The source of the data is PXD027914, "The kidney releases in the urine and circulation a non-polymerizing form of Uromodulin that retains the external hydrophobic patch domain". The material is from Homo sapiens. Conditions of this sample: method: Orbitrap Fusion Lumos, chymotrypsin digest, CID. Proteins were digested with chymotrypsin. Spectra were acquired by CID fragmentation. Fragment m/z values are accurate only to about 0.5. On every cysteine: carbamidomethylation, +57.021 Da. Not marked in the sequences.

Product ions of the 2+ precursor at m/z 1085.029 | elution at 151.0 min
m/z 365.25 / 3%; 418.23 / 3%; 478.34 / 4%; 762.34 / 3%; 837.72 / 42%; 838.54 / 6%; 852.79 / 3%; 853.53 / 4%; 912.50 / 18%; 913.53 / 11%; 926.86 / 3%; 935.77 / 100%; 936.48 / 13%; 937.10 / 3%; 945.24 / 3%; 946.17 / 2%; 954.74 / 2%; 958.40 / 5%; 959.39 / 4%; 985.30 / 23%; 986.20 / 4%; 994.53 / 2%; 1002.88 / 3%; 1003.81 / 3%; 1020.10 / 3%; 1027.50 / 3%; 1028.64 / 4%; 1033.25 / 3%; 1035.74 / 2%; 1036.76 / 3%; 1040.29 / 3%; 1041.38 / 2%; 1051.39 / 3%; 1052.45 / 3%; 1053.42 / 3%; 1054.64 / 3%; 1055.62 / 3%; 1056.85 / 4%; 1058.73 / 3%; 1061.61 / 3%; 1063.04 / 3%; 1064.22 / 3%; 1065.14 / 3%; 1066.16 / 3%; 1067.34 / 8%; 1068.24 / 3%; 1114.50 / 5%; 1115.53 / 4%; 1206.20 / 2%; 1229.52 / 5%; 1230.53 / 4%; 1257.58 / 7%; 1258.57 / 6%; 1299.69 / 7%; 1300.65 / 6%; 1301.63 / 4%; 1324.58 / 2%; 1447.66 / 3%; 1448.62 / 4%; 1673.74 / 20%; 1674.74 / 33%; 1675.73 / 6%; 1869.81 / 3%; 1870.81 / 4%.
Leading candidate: ISVPVPEFADSDPANIVHDF, probability 99%
PTMs: none | Calculated mass: 2168.0426 Da | Protein: Integral membrane protein 2B (ITM2B, Q9Y287) | Position in protein: 130-149 | Observed mass: 2168.043 Da | Stretches of unproven order: P4-V5, P6-E7, F8-A9, P13-V17, H18-F20
Labelled peaks: 418.23 (y3 +HDF); 1027.50 (y9); 1114.50 (y10 +S); 1229.52 (y11 +D); 1447.66 (y13 +FA); 1673.74 (y15 +PE); 837.72 (y15 2+); 1869.81 (y17 +PV); 935.77 (y17 2+); 985.30 (y18 2+ +V); 1028.64 (y19 2+ +S); 1257.58 (b12); 478.34 (b5-H2O); 912.50 (y8 or a9); 1115.53 (y10 13C); 1230.53 (y11 13C); 1258.57 (b12 13C); 1448.62 (y13 13C)